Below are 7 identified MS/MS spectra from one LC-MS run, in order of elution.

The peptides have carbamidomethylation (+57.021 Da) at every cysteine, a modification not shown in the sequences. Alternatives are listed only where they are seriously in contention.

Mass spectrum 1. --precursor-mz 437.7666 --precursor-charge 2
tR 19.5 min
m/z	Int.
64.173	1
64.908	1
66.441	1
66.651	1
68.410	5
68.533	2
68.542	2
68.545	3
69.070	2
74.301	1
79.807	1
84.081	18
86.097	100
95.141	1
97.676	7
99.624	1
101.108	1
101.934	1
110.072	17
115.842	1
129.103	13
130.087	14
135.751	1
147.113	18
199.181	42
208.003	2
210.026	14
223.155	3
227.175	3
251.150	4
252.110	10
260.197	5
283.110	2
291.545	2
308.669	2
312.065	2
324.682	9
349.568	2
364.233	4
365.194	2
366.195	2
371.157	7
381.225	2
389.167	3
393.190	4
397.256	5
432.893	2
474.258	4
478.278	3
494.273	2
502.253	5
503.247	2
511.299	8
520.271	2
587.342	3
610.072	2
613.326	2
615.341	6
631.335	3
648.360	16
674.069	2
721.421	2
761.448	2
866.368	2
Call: LIHNHLK
Probability: 0.99
Modified residues: none
Theoretical neutral mass: 873.5185 Da
Stretches of unproven order: none
Labelled peaks:
147.113	y1+
260.197	y2+
397.256	y3+
511.299	y4+
648.360	y5+
324.682	y5++
761.448	y6+
381.225	y6++
227.175	b2+
364.233	b3+
478.278	b4+
615.341	b5+
129.103	y1-H2O+
130.087	y1-NH3+
494.273	y4-NH3+
631.335	y5-NH3+
199.181	a2+
587.342	a5+
223.155	IH-CO internal
251.150	IH internal
252.110	HN internal
365.194	IHN internal
389.167	HNH internal
502.253	IHNH internal
84.081	imm K-NH3
86.097	imm L/I
101.108	imm K
110.072	imm H

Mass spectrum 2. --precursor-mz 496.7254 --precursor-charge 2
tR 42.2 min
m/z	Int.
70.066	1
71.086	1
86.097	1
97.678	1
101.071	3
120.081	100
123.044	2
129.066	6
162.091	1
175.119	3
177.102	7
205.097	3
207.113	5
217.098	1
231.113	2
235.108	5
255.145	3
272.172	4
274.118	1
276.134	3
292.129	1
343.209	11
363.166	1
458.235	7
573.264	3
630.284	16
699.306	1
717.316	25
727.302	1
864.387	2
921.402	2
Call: AGFSGDDAPR
Probability: 0.99
Modified residues: none
Theoretical neutral mass: 991.4359 Da
Stretches of unproven order: none
Labelled peaks:
175.119	y1+
272.172	y2+
343.209	y3+
458.235	y4+
573.264	y5+
630.284	y6+
717.316	y7+
864.387	y8+
921.402	y9+
129.066	b2+
276.134	b3+
363.166	b4+
255.145	y2-NH3+
699.306	y7-H2O+
101.071	a2+
177.102	GF-CO internal
205.097	GF internal
207.113	FS-CO internal
217.098	FS-H2O internal
235.108	FS internal
274.118	GFS-H2O internal
292.129	GFS internal
70.066	imm P
120.081	imm F

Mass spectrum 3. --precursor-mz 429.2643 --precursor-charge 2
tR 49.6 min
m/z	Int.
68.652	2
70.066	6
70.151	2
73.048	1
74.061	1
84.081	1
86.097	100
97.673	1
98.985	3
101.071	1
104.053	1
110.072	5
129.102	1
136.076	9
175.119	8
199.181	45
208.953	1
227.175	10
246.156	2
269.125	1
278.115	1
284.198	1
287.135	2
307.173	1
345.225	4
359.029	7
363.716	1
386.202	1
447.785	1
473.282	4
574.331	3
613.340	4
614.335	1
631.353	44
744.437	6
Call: LLGTQVAR
Probability: 0.99
Modified residues: none
Theoretical neutral mass: 856.5131 Da
Stretches of unproven order: none
Labelled peaks:
175.119	y1+
246.156	y2+
345.225	y3+
473.282	y4+
574.331	y5+
631.353	y6+
744.437	y7+
227.175	b2+
284.198	b3+
613.340	y6-H2O+
307.173	y6-H2O++
363.716	y7-H2O++
199.181	a2+
269.125	GTQ-H2O internal
287.135	GTQ internal
386.202	GTQV internal
74.061	imm T
86.097	imm L/I
101.071	imm Q

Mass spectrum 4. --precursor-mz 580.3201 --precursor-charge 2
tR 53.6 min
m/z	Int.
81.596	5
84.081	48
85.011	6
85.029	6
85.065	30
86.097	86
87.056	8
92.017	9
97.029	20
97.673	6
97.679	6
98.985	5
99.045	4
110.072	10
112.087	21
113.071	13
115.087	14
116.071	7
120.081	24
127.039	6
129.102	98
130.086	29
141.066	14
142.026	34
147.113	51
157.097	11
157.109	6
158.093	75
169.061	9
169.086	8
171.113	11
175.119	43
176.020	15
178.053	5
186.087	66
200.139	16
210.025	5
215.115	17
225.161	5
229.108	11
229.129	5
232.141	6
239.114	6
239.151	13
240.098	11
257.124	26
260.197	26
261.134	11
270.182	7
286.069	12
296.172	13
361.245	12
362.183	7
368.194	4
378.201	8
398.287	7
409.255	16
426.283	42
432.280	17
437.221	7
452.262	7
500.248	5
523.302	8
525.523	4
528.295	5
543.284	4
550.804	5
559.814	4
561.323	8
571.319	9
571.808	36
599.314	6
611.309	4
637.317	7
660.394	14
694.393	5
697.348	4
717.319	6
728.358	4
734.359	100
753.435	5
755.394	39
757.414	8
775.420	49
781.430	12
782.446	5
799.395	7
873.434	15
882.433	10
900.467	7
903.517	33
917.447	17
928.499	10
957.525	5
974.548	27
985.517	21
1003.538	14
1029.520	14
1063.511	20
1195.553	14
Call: NAAKDVEATLK
Probability: 0.99
Modified residues: none
Theoretical neutral mass: 1158.6245 Da
Stretches of unproven order: none
Labelled peaks:
147.113	y1+
260.197	y2+
361.245	y3+
432.280	y4+
561.323	y5+
660.394	y6+
775.420	y7+
903.517	y8+
452.262	y8++
974.548	y9+
523.302	y10++
186.087	b2+
257.124	b3+
500.248	b5+
599.314	b6+
728.358	b7+
799.395	b8+
129.102	y1-H2O+
130.086	y1-NH3+
757.414	y7-H2O+
957.525	y9-NH3+
169.061	b2-NH3+
239.114	b3-H2O+
240.098	b3-NH3+
368.194	b4-NH3+
882.433	b9-H2O+
87.056	a1+
158.093	a2+
229.129	a3+
571.319	p-H2O++
571.808	p-NH3++
84.081	imm K-NH3
86.097	imm L/I
Apparently also in the isolation window: LGVRPGNSFGR (2+), giving b2+ 171.113, y1+ 175.119, y2+ 232.141, b3+ 270.182, b4+ 426.283, y7+ 734.359, b8+ 781.430, b9+ 928.499, b10+ 985.517

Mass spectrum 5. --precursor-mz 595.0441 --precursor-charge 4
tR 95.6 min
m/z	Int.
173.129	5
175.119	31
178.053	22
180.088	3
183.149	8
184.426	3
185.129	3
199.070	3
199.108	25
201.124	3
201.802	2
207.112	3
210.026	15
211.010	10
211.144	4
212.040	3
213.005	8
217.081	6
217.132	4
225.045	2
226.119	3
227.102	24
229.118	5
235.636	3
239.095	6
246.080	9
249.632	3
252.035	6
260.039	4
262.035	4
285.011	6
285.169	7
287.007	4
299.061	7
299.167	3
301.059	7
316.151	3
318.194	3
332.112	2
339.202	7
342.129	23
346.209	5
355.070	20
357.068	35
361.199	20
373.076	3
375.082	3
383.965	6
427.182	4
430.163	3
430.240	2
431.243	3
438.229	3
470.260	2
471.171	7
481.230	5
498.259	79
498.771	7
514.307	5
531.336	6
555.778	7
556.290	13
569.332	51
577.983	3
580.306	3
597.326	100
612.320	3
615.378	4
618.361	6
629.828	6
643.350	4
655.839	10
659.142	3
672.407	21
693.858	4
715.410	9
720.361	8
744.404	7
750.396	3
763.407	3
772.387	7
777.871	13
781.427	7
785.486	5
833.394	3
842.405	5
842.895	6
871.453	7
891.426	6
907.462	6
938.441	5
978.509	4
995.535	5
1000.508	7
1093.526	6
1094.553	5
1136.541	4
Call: GFRHVPEDESLDAYTESLRR
Probability: 0.99
Modified residues: none
Theoretical neutral mass: 2376.1458 Da
Stretches of unproven order: G1-R3, A13-E16, S17-R19
Labelled peaks:
175.119	y1+
531.336	y4+
995.535	y8+
555.778	y9++
612.320	y10++
655.839	y11++
720.361	y12++
777.871	y13++
842.405	y14++
361.199	b3+
498.259	b4+
249.632	b4++
597.326	b5+
299.167	b5++
938.441	b8+
514.307	y4-NH3+
643.350	y5-NH3+
744.404	y6-NH3+
907.462	y7-NH3+
978.509	y8-NH3+
1093.526	y9-NH3+
833.394	y14-H2O++
481.230	b4-NH3+
580.306	b5-NH3+
470.260	a4+
569.332	a5+
316.151	SLD internal
332.112	DES internal
342.129	PED internal
471.171	PEDE internal

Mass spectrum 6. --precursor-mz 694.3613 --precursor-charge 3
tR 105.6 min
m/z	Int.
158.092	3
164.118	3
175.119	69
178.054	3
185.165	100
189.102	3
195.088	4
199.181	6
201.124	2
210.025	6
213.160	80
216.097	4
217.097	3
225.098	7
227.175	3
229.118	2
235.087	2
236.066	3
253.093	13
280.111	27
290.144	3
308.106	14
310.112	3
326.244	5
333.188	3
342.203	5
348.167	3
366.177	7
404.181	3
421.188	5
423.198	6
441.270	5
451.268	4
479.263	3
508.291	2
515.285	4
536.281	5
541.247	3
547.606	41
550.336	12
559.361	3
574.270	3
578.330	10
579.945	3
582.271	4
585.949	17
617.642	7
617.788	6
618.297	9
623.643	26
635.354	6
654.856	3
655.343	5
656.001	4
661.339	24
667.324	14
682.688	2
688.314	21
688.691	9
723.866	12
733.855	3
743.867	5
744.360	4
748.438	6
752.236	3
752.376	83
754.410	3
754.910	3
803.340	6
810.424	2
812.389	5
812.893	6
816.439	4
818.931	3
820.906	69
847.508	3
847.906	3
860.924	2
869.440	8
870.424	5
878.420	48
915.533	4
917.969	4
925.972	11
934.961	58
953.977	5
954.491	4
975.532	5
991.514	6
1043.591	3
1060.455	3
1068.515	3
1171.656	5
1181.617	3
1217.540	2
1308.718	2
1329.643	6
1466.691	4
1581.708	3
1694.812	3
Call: VLLDHGLVAGFRDFHNDR
Probability: 0.99
Modified residues: none
Theoretical neutral mass: 2080.0603 Da
Stretches of unproven order: G10-R12, H15-N16
Labelled peaks:
175.119	y1+
290.144	y2+
541.247	y4+
688.314	y5+
803.340	y6+
582.271	y9++
617.788	y10++
667.324	y11++
723.866	y12++
752.376	y13++
820.906	y14++
878.420	y15++
585.949	y15+++
934.961	y16++
623.643	y16+++
661.339	y17+++
213.160	b2+
326.244	b3+
441.270	b4+
578.330	b5+
635.354	b6+
748.438	b7+
847.508	b8+
953.977	b17++
158.092	y1-NH3+
1217.540	y10-NH3+
743.867	y13-NH3++
812.389	y14-NH3++
185.165	a2+
550.336	a5+
688.691	p-NH3+++
195.088	HG internal
199.181	LL-CO internal
201.124	LD-CO internal
225.098	DH-CO internal
227.175	LL internal
229.118	LD internal
253.093	DH internal
310.112	DHG internal
342.203	LLD internal
366.177	LDH internal
423.198	LDHG internal
479.263	LLDH internal
812.893	y14-NH3++ isotope

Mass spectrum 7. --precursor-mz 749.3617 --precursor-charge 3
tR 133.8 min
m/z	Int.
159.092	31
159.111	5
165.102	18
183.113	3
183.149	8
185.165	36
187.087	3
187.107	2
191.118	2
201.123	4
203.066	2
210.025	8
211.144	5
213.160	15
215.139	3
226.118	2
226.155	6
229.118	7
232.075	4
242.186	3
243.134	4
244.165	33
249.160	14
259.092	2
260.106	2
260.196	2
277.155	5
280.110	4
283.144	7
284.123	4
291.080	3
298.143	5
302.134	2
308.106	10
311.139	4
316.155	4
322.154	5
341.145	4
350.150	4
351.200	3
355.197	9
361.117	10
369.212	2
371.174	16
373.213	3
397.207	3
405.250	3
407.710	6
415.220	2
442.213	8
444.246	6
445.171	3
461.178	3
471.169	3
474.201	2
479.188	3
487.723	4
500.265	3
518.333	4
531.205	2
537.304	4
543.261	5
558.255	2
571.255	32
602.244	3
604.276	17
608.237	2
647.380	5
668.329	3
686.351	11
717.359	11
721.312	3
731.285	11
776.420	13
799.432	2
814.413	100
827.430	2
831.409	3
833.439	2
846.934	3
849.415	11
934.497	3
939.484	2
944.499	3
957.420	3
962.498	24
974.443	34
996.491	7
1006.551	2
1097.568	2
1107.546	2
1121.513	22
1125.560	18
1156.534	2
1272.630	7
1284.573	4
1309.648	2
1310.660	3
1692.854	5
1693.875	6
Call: YLKLEEWYFCPLCAEPK
Probability: 0.99
Modified residues: only the fixed ones
Theoretical neutral mass: 2245.0588 Da
Stretches of unproven order: Y1-L2, P16-K17
Labelled peaks:
244.165	y2+
187.107	y3++
444.246	y4+
604.276	y5+
717.359	y6+
814.413	y7+
407.710	y7++
974.443	y8+
487.723	y8++
1121.513	y9+
1284.573	y10+
277.155	b2+
405.250	b3+
518.333	b4+
647.380	b5+
776.420	b6+
962.498	b7+
1125.560	b8+
1272.630	b9+
226.155	y2-H2O+
355.197	y3-H2O+
957.420	y8-NH3+
1107.546	b8-H2O+
249.160	a2+
934.497	a7+
1097.568	a8+
183.149	PL-CO internal
211.144	PL internal
215.139	LE-CO internal
232.075	CA internal
242.186	LK internal
243.134	LE internal
259.092	EE internal
280.110	FC-CO internal
283.144	YF-CO internal
308.106	FC internal
311.139	YF internal
322.154	WY-CO internal
350.150	WY internal
361.117	CAE internal
371.174	CPL internal
442.213	PLCA internal
445.171	EEW internal
471.169	YFC internal
474.201	LCAE internal
531.205	CPLC internal
558.255	LEEW internal
571.255	PLCAE internal
608.237	EEWY internal
159.092	imm W

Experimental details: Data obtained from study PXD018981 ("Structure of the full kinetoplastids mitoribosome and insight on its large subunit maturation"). Organisms in this study: Leishmania tarentolae and Trypanosoma cruzi cruzi. The peptides come from proteins digested with trypsin. Tandem mass spectra were obtained on Q Exactive by means of HCD fragmentation.